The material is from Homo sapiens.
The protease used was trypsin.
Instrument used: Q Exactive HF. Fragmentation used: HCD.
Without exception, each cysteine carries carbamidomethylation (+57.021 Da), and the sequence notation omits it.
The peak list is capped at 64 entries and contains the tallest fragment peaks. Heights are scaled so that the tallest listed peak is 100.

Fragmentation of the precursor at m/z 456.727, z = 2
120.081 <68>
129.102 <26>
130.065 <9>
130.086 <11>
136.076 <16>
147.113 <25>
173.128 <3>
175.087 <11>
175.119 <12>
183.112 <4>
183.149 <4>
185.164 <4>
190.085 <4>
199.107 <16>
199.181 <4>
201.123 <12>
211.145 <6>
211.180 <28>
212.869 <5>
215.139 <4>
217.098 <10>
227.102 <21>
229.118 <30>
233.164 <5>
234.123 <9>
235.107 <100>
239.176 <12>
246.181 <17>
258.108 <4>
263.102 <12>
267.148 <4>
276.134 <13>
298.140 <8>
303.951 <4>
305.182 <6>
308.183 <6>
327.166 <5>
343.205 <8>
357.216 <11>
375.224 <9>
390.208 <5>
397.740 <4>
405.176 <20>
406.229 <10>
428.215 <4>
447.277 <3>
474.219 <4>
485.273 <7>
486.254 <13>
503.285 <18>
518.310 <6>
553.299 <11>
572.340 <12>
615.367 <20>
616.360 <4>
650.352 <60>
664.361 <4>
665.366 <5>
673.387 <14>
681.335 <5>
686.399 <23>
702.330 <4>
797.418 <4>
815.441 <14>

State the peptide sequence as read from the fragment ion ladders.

Charge 2+ and m/z 456.727 put the neutral mass of the precursor at 911.439 Da.

y series, C-terminal residue first, counted from water plus a proton (19.018):
y1 147.113: +128.095 = K
y2 246.181: +99.068 = V
y3 375.224: +129.043 = E
y4 503.285: +128.061 = Q
y5 650.352: +147.067 = F
y6 797.418: +147.066 = F
Beyond the last y ion, up to the whole peptide (MH+): 115.03 = D

The peptide comes out as DFFQEVK, calculated mass 911.439 Da.

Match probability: 99%
What each peak is:
147.11 y1
246.18 y2
375.22 y3
503.29 y4
650.35 y5
797.42 y6
263.10 b2
129.10 y1-H2O
130.09 y1-NH3
357.22 y3-H2O
485.27 y4-H2O
486.25 y4-NH3
390.21 y6-H2O++
235.11 a2
201.12 internal-EV-CO
229.12 internal-EV
258.11 internal-QE
276.13 internal-FQ
405.18 internal-FQE
120.08 imm. F